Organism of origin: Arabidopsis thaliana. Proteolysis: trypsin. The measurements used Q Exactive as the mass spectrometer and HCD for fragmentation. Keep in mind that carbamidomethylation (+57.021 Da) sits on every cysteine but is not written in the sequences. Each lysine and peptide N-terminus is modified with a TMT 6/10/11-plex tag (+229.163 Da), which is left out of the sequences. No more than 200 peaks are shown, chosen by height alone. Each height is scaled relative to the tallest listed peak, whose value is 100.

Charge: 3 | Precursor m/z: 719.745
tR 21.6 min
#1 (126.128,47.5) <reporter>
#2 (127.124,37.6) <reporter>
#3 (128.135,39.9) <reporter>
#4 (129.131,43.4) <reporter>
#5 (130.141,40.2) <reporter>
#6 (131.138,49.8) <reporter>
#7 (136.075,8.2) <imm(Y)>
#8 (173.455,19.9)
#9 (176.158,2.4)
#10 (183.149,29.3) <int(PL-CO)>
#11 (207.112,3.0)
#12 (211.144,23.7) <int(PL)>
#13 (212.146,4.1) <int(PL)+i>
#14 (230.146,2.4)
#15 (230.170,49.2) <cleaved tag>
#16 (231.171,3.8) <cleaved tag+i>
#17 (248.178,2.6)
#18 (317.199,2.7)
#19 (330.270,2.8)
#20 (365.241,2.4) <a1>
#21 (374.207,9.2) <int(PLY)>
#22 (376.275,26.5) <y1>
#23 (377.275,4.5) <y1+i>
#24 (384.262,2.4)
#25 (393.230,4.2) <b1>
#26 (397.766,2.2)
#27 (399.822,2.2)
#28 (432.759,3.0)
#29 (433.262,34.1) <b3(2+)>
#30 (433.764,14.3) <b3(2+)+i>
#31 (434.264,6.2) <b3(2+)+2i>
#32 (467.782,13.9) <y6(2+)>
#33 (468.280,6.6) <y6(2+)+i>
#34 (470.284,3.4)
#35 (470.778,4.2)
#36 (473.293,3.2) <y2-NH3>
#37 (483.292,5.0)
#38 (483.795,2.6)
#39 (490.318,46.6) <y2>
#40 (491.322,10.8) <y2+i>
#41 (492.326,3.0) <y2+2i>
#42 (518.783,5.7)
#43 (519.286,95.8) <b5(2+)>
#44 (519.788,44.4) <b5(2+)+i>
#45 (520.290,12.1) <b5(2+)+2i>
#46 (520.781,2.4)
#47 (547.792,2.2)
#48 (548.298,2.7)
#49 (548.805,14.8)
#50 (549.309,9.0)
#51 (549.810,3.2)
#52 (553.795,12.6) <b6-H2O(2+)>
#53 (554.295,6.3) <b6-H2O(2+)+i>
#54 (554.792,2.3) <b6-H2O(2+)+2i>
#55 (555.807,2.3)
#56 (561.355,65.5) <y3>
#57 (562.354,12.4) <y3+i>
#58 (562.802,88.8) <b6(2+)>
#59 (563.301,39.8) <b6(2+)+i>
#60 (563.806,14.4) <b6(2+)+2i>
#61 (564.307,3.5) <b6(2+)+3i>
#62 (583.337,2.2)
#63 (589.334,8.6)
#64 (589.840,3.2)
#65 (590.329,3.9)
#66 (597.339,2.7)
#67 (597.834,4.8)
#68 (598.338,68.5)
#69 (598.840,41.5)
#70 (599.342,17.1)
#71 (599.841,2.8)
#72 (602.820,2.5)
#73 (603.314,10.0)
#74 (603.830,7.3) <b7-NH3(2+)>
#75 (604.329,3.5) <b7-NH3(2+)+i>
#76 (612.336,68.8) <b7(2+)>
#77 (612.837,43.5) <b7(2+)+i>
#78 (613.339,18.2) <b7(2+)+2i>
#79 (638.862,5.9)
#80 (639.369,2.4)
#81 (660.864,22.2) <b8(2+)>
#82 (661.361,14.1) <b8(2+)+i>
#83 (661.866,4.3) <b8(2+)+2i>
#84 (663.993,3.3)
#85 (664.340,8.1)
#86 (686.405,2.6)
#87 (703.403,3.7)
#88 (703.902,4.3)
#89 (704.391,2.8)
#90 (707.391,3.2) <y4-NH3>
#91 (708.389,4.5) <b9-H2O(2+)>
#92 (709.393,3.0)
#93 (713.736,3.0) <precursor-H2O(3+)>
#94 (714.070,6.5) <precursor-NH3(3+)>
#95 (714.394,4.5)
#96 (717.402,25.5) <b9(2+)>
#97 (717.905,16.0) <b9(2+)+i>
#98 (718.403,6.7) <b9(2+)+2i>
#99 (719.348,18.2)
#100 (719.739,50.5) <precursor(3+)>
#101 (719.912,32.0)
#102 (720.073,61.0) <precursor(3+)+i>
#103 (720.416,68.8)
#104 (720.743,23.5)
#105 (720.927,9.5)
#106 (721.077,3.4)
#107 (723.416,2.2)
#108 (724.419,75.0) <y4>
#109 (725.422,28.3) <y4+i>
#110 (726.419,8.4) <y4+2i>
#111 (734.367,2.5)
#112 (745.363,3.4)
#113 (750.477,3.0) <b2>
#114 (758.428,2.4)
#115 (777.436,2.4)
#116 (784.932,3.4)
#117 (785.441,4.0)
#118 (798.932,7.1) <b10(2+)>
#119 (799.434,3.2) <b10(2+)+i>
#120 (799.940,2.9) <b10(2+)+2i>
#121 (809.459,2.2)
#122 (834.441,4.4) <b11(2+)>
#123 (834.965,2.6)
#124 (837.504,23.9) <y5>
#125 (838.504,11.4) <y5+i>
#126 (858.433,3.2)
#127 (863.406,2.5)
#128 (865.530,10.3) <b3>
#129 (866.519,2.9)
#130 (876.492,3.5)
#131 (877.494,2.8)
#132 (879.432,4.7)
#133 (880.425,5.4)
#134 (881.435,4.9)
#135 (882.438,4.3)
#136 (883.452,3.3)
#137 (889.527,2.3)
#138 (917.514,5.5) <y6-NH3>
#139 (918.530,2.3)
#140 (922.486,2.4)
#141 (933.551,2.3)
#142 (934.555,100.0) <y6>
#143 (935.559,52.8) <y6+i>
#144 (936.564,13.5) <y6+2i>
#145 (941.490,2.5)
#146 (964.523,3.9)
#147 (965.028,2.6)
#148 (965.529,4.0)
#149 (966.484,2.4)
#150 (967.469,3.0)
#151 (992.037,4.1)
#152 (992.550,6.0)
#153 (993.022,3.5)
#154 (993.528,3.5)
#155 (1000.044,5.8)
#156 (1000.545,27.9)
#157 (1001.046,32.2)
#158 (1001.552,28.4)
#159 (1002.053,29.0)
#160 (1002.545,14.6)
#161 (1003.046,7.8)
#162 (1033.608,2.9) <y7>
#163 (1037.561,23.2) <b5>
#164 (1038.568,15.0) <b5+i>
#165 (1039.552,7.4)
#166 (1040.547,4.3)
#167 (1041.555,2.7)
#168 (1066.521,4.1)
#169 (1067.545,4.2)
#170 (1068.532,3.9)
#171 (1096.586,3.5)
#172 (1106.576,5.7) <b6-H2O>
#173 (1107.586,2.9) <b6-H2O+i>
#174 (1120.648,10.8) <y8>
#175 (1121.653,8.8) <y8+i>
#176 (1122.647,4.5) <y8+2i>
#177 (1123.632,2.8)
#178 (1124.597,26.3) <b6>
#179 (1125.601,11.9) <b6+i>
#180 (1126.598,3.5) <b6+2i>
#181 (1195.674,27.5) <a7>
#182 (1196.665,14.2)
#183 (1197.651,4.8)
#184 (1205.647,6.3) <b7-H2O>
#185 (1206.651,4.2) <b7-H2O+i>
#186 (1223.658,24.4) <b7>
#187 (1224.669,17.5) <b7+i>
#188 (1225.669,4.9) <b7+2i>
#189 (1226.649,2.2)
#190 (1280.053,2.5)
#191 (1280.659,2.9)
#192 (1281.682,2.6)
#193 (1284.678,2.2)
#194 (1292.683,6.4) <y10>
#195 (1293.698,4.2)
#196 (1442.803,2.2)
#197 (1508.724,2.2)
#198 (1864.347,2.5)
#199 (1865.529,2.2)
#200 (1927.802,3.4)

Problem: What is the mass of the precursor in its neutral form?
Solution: M = (m/z − 1.00728) × 3 = 2156.213 Da.

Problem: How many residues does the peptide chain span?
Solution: 13 residues in total.

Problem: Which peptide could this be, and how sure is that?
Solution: {"YKDGDSVPLYANK": "very high"}

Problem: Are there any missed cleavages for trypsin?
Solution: 1 missed, following K2.